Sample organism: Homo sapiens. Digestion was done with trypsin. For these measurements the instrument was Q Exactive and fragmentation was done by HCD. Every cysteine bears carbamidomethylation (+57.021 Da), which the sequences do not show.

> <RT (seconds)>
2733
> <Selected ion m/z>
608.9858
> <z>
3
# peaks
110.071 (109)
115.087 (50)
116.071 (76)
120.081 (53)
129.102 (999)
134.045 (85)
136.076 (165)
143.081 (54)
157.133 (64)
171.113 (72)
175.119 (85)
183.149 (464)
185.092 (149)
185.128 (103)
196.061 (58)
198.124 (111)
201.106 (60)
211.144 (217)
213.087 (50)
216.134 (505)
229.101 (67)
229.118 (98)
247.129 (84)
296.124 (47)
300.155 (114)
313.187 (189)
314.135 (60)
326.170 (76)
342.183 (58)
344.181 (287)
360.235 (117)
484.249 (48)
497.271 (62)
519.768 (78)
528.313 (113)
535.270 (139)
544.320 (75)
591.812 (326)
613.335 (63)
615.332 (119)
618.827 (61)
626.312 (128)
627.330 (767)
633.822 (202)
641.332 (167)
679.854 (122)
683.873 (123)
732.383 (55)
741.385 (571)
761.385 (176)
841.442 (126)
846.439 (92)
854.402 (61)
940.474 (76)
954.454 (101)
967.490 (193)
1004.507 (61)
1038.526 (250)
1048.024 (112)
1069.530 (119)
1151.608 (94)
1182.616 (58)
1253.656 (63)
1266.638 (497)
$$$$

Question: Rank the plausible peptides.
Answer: SKPSKPSEPMLALDPID (0.99)

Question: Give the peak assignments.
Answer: y1 = 134.045, int. LA-CO = 157.133, int. PI-CO = 183.149, int. PS = 185.092, int. LA = 185.128, b2-H2O = 198.124, int. PM-CO = 201.106, int. PI = 211.144, int. DP = 213.087, b2 = 216.134, int. PM = 229.101, y2-H2O = 229.118, y2 = 247.129, int. PSE-H2O = 296.124, int. ALD = 300.155, b3 = 313.187, int. PSE = 314.135, y3-H2O = 326.170, int. PML = 342.183, y3 = 344.181, int. PSKPS = 497.271, b5 = 528.313, b10++ = 535.270, b11++ = 591.812, int. PSKPSE = 626.312, b12++ = 627.330, int. PMLALD = 641.332, b13++ = 683.873, b14-H2O++ = 732.383, b14++ = 741.385, b8 = 841.442, b10 = 1069.530, b11 = 1182.616, b12 = 1253.656

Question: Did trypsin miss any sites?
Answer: No missed cleavages.

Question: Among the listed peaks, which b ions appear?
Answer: b2, b3, b5, b8, b10, b11, b12, b13 and b14.

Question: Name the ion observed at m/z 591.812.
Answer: That's b11++ at m/z 591.812, in other words the first 11 residues (SKPSKPSEPML), charge 2+.